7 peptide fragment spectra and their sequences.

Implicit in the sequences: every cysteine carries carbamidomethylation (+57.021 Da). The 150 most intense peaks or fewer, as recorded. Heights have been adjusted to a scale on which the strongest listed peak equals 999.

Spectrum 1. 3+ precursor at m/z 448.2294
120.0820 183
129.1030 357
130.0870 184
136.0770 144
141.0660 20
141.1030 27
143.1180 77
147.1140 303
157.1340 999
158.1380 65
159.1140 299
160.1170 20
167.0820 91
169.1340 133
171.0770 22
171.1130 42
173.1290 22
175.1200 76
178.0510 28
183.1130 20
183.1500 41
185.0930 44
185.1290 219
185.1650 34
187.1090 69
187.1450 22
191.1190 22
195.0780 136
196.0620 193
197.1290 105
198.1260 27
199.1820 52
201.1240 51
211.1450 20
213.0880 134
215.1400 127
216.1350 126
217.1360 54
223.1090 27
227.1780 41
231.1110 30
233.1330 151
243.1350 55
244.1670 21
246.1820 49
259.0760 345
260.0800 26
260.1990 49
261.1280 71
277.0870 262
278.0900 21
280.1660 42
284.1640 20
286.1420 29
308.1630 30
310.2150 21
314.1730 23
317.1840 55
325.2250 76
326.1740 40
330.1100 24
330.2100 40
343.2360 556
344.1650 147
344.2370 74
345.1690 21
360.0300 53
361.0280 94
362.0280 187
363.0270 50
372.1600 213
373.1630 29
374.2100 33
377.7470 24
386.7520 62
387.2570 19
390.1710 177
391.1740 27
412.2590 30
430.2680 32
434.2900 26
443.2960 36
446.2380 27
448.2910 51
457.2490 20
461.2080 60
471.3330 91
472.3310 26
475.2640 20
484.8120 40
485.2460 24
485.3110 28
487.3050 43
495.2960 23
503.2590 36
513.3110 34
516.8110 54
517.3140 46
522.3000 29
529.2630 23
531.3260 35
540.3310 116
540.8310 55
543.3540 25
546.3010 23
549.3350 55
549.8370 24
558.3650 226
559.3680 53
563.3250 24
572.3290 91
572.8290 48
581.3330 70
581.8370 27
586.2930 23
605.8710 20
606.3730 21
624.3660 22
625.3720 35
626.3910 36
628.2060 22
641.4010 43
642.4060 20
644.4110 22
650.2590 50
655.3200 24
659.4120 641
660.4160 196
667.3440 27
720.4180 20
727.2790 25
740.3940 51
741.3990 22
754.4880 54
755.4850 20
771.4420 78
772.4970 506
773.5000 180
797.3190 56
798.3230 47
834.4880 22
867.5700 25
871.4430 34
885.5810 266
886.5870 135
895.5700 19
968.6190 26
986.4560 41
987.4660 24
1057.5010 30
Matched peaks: 147.1140 is y1 +K; 260.1990 is y2 +L; 625.3720 is y5 +EHV; 740.3940 is y6 +D; 871.4430 is y7 +M; 1057.5010 is y9 +AD; 529.2630 is y9++; 187.1090 is b2 +SV; 129.1030 is y1-H2O; 130.0870 is y1-NH3; 159.1140 is a2; 160.1170 is a2 iso1; 741.3990 is y6 iso1
Possible peptides:
  SVVADMDEHVLK [90%]
Elemental formula: C57H95N15O20S
Monoisotopic mass: 1341.6599 Da
Observed mass: 1341.666 Da

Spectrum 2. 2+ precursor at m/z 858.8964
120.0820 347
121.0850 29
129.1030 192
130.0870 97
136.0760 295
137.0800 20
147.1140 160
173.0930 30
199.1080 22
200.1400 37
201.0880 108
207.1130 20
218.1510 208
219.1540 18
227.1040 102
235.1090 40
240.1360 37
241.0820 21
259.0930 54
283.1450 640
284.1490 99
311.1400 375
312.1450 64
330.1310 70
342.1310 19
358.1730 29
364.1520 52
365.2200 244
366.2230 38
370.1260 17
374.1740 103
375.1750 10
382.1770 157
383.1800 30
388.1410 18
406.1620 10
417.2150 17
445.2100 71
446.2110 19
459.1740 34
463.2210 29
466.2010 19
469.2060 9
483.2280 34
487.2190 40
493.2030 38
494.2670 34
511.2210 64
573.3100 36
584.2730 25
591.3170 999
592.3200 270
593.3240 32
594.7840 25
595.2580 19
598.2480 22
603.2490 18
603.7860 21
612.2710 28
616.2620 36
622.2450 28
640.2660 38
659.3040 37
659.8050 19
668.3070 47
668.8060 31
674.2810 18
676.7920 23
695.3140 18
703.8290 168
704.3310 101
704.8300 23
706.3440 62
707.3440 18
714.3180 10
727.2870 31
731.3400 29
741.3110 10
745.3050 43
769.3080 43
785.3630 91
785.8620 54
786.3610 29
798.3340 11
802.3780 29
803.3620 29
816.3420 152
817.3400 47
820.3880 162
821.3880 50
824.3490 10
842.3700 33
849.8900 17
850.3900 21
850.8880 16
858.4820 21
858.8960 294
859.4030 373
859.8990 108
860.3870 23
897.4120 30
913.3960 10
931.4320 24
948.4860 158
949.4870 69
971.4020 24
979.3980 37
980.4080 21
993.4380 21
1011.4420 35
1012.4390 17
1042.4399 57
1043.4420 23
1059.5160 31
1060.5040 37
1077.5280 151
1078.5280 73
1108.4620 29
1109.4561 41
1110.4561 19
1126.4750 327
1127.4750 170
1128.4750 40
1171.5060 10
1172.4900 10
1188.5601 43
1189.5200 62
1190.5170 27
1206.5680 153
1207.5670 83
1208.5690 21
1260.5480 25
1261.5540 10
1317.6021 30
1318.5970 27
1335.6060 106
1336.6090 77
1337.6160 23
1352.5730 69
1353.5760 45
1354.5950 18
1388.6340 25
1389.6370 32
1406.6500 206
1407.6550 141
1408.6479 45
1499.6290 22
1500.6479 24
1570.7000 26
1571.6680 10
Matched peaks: 147.1140 is y1 +K; 218.1510 is y2 +A; 365.2200 is y3 +F; 494.2670 is y4 +E; 591.3170 is y5 +P; 706.3440 is y6 +D; 820.3880 is y7 +N; 948.4860 is y8 +K; 1077.5280 is y9 +E; 1206.5680 is y10 +E; 603.7860 is y10++; 1335.6060 is y11 +E; 668.3070 is y11++; 1406.6500 is y12 +A; 703.8290 is y12++; 785.3630 is y13++ +Y; 311.1400 is b2 +FY; 382.1770 is b3 +A; 511.2210 is b4 +E; 640.2660 is b5 +E; 769.3080 is b6 +E; 897.4120 is b7 +K; 1011.4420 is b8 +N; 1126.4750 is b9 +D; 612.2710 is b10++ +P; 1352.5730 is b11 +E; 676.7920 is b11++; 1499.6290 is b12 +F; 129.1030 is y1-H2O; 130.0870 is y1-NH3; 200.1400 is y2-H2O; 573.3100 is y5-H2O; 802.3780 is y7-H2O; 803.3620 is y7-NH3; 1059.5160 is y9-H2O; 1060.5040 is y9-NH3; 1188.5601 is y10-H2O; 594.7840 is y10-H2O++; 1317.6021 is y11-H2O; 659.3040 is y11-H2O++; 1388.6340 is y12-H2O; 1389.6370 is y12-NH3; 695.3140 is y12-NH3++; 622.2450 is b5-H2O; 993.4380 is b8-H2O; 1108.4620 is b9-H2O; 1109.4561 is b9-NH3; 741.3110 is b12-H2O++; 283.1450 is a2; 483.2280 is a4; 849.8900 is prec-H2O++; 850.3900 is prec-NH3++; 858.8960 is prec++; 173.0930 is internal AE-CO; 199.1080 is internal PE-CO; 201.0880 is internal AE; 207.1130 is internal YA-CO; 227.1040 is internal PE; 235.1090 is internal YA; 241.0820 is internal EE-H2O; 259.0930 is internal EE; 330.1310 is internal AEE; 342.1310 is internal DPE; 358.1730 is internal KND; 364.1520 is internal YAE; 374.1740 is internal PEF; 445.2100 is internal PEFA; 459.1740 is internal AEEE; 487.2190 is internal EKND; 120.0820 is immonium F; 136.0760 is immonium Y; 121.0850 is immonium F iso1; 137.0800 is immonium Y iso1; 219.1540 is y2 iso1; 284.1490 is a2 iso1; 312.1450 is b2 iso1; 366.2230 is y3 iso1; 375.1750 is internal PEF iso1; 383.1800 is b3 iso1; 446.2110 is internal PEFA iso1; 592.3200 is y5 iso1; 593.3240 is y5 iso2; 659.8050 is y11-H2O++ iso1; 668.8060 is y11++ iso1; 704.3310 is y12++ iso1; 704.8300 is y12++ iso2; 707.3440 is y6 iso1; 785.8620 is y13++ iso1; 786.3610 is y13++ iso2; 821.3880 is y7 iso1; 850.8880 is prec-NH3++ iso1; 859.4030 is prec++ iso1; 859.8990 is prec++ iso2; 949.4870 is y8 iso1; 1012.4390 is b8 iso1; 1078.5280 is y9 iso1; 1110.4561 is b9-NH3 iso1; 1127.4750 is b9 iso1; 1128.4750 is b9 iso2; 1207.5670 is y10 iso1; 1208.5690 is y10 iso2; 1318.5970 is y11-H2O iso1; 1336.6090 is y11 iso1; 1337.6160 is y11 iso2; 1353.5760 is b11 iso1; 1407.6550 is y12 iso1; 1408.6479 is y12 iso2
Possible peptides:
  FYAEEEKNDPEFAK [99%]
Elemental formula: C78H109N17O27
Monoisotopic mass: 1715.7679 Da
Observed mass: 1715.778 Da

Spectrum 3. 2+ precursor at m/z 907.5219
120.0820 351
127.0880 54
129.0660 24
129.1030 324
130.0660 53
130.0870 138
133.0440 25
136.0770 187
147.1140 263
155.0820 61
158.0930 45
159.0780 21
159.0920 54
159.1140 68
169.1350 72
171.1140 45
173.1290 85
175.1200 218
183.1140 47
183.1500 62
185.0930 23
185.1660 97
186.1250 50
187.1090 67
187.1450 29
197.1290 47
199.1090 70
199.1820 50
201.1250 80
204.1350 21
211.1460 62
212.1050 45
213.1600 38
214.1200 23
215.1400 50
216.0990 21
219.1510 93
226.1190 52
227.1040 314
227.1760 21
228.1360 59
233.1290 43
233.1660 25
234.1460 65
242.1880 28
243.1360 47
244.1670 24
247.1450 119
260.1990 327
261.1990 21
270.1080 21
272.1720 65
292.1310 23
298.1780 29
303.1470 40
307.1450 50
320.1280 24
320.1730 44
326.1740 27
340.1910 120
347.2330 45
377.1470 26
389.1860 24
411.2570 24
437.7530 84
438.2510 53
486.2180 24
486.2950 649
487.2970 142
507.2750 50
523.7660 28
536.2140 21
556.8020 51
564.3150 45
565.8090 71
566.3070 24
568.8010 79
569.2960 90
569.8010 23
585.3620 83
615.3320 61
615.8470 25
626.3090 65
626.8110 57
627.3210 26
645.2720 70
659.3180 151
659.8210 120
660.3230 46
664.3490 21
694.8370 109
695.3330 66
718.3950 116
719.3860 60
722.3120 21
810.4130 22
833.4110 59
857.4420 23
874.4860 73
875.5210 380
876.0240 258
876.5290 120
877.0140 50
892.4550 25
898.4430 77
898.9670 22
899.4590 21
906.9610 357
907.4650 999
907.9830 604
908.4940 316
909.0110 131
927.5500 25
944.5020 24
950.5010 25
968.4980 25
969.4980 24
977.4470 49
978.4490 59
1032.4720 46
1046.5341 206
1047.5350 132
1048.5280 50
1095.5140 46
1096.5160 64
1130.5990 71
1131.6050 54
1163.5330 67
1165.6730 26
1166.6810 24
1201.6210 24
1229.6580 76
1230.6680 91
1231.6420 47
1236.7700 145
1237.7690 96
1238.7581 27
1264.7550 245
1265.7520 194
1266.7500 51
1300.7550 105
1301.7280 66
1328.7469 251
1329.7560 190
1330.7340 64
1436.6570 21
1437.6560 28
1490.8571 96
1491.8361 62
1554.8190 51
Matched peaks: 147.1140 is y1 +K; 260.1990 is y2 +I; 486.2950 is y4 +PE; 585.3620 is y5 +V; 320.1730 is b2 +YR; 944.5020 is b8; 1130.5990 is b10 +SV; 565.8090 is b10++; 1229.6580 is b11 +V; 615.3320 is b11++; 1328.7469 is b12 +V; 1554.8190 is b14 +PE; 129.1030 is y1-H2O; 130.0870 is y1-NH3; 242.1880 is y2-H2O; 303.1470 is b2-NH3; 507.2750 is b9-H2O++; 556.8020 is b10-H2O++; 1165.6730 is b11-CH4SO; 1300.7550 is a12; 875.5210 is prec-CH4SO++; 326.1740 is internal VPE; 340.1910 is internal PEI; 136.0770 is immonium Y; 487.2970 is y4 iso1; 566.3070 is b10++ iso1; 876.0240 is prec-CH4SO++ iso1; 876.5290 is prec-CH4SO++ iso2; 1131.6050 is b10 iso1; 1166.6810 is b11-CH4SO iso1; 1230.6680 is b11 iso1; 1329.7560 is b12 iso1
Possible peptides:
  YRPGM[+15.9949]PILSVVVPEIK [90%]
Elemental formula: C84H140N20O22S
Monoisotopic mass: 1813.0172 Da
Observed mass: 1813.029 Da

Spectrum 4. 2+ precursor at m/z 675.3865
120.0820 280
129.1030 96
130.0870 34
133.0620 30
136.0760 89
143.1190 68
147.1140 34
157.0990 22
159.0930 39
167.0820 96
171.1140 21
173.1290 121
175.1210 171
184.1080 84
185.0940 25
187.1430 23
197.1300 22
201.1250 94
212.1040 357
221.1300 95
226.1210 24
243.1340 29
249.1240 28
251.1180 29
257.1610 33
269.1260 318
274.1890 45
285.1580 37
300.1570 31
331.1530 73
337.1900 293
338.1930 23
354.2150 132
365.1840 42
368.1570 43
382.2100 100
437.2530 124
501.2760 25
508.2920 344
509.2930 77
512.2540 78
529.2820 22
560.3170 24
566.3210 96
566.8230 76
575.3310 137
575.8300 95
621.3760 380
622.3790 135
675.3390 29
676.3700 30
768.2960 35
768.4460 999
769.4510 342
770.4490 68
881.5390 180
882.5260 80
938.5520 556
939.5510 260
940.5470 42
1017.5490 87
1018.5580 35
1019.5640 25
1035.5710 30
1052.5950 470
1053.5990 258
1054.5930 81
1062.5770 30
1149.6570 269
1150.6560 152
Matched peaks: 175.1210 is y1 +R; 274.1890 is y2 +V; 437.2530 is y3 +Y; 508.2920 is y4 +A; 621.3760 is y5 +L; 768.4460 is y6 +F; 881.5390 is y7 +L; 938.5520 is y8 +G; 1052.5950 is y9 +N; 1149.6570 is y10 +P; 575.3310 is y10++; 201.1250 is b2 +LS; 257.1610 is y2-NH3; 1035.5710 is y9-NH3; 173.1290 is a2; 143.1190 is internal GL-CO; 157.0990 is internal SP-CO; 167.0820 is internal SP-H2O; 171.1140 is internal GL; 184.1080 is internal PN-CO; 185.0940 is internal SP; 212.1040 is internal PN; 269.1260 is internal PNG; 285.1580 is internal NGL; 382.2100 is internal PNGL; 529.2820 is internal PNGLF; 120.0820 is immonium F; 136.0760 is immonium Y; 509.2930 is y4 iso1; 575.8300 is y10++ iso1; 622.3790 is y5 iso1; 769.4510 is y6 iso1; 770.4490 is y6 iso2; 939.5510 is y8 iso1; 940.5470 is y8 iso2; 1053.5990 is y9 iso1; 1054.5930 is y9 iso2; 1150.6560 is y10 iso1
Possible peptides:
  LSPNGLFLAYVR [99%]
Elemental formula: C64H100N16O16
Monoisotopic mass: 1348.7503 Da
Observed mass: 1348.758 Da

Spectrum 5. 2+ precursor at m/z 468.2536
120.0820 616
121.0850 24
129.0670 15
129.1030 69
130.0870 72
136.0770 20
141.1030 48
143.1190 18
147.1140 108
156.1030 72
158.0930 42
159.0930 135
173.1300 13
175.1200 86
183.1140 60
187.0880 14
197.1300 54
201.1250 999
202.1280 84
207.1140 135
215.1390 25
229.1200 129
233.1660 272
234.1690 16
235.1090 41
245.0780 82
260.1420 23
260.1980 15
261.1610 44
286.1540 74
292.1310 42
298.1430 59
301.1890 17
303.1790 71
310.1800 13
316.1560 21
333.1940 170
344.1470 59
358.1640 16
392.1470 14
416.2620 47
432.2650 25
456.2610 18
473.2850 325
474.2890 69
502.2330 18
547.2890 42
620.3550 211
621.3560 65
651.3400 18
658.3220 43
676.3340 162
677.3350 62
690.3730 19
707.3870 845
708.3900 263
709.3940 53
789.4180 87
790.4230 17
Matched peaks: 175.1200 is y1 +R; 303.1790 is y3 +GA; 416.2620 is y4 +I; 473.2850 is y5 +G; 620.3550 is y6 +F; 707.3870 is y7 +S; 229.1200 is b2 +DI; 316.1560 is b3 +S; 158.0930 is y1-NH3; 286.1540 is y3-NH3; 456.2610 is y5-NH3; 298.1430 is b3-H2O; 502.2330 is b5-H2O; 201.1250 is a2; 129.0670 is internal GA; 207.1140 is internal SF-CO; 235.1090 is internal SF; 292.1310 is internal SFG; 120.0820 is immonium F; 121.0850 is immonium F iso1; 202.1280 is a2 iso1; 474.2890 is y5 iso1; 621.3560 is y6 iso1; 708.3900 is y7 iso1; 709.3940 is y7 iso2
Possible peptides:
  DISFGIGAR [99%]
Elemental formula: C41H66N12O13
Monoisotopic mass: 934.4872 Da
Observed mass: 934.493 Da

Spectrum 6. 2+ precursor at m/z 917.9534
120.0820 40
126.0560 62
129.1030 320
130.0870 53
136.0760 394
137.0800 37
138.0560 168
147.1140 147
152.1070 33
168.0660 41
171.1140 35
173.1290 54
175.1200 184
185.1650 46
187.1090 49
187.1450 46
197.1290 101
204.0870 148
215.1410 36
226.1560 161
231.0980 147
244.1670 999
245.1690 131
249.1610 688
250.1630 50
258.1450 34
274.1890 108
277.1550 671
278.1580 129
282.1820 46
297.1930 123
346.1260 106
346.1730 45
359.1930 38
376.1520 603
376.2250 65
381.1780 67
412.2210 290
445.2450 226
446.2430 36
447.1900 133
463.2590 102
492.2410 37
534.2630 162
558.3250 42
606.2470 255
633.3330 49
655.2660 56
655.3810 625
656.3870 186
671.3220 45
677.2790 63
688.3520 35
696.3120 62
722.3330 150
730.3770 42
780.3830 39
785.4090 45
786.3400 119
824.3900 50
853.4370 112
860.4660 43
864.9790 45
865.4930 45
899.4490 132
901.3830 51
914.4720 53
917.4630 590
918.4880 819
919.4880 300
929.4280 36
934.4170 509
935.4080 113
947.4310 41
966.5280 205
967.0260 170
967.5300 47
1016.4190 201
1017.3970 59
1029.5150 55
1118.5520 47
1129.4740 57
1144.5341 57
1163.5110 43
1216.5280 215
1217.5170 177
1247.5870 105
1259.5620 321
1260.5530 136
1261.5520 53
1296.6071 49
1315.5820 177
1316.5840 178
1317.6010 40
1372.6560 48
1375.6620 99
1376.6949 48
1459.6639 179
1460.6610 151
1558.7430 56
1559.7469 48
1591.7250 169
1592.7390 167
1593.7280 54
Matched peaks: 147.1140 is y1 +K; 244.1670 is y2 +P; 359.1930 is y3 +D; 558.3250 is y5 +AK; 655.3810 is y6 +P; 914.4720 is y8 +CV; 1029.5150 is y9 +D; 1144.5341 is y10 +D; 1259.5620 is y11 +D; 1372.6560 is y12 +I; 1459.6639 is y13 +S; 1558.7430 is y14 +V; 277.1550 is b2 +YI; 376.2250 is b3 +V; 463.2590 is b4 +S; 1591.7250 is b14; 129.1030 is y1-H2O; 130.0870 is y1-NH3; 226.1560 is y2-H2O; 445.2450 is b4-H2O; 249.1610 is a2; 187.1090 is internal VS; 197.1290 is internal VP; 297.1930 is internal PAK; 412.2210 is internal PAKD; 136.0760 is immonium Y; 137.0800 is immonium Y iso1; 245.1690 is y2 iso1; 250.1630 is a2 iso1; 278.1580 is b2 iso1; 656.3870 is y6 iso1; 1460.6610 is y13 iso1; 1559.7469 is y14 iso1; 1592.7390 is b14 iso1
Possible peptides:
  YIVSIDDDCVPAKDPK [99%]
Elemental formula: C80H127N19O28S
Monoisotopic mass: 1833.8819 Da
Observed mass: 1833.892 Da

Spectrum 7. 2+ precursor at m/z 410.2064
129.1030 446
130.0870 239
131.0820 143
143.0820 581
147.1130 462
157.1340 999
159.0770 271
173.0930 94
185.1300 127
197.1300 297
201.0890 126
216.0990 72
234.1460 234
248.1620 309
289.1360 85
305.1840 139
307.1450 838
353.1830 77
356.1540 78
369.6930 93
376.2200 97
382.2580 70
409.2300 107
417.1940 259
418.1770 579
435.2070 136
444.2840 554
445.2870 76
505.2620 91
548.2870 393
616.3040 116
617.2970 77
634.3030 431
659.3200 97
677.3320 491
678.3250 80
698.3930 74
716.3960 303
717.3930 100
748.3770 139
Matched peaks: 147.1130 is y1 +K; 307.1450 is y2 +C; 435.2070 is y3 +Q; 548.2870 is y4 +L; 677.3320 is y5 +E; 748.3770 is y6 +A; 143.0820 is b2 +AA; 129.1030 is y1-H2O; 130.0870 is y1-NH3; 289.1360 is y2-H2O; 417.1940 is y3-H2O; 418.1770 is y3-NH3; 659.3200 is y5-H2O; 173.0930 is internal AE-CO; 201.0890 is internal AE
Possible peptides:
  AAELQCK [99%]
Elemental formula: C33H58N10O12S
Monoisotopic mass: 818.3956 Da
Observed mass: 818.398 Da

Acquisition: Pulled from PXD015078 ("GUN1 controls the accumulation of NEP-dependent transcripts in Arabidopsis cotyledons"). The biological material was derived from Arabidopsis thaliana. Digestion enzyme: trypsin. Instrument: Q Exactive.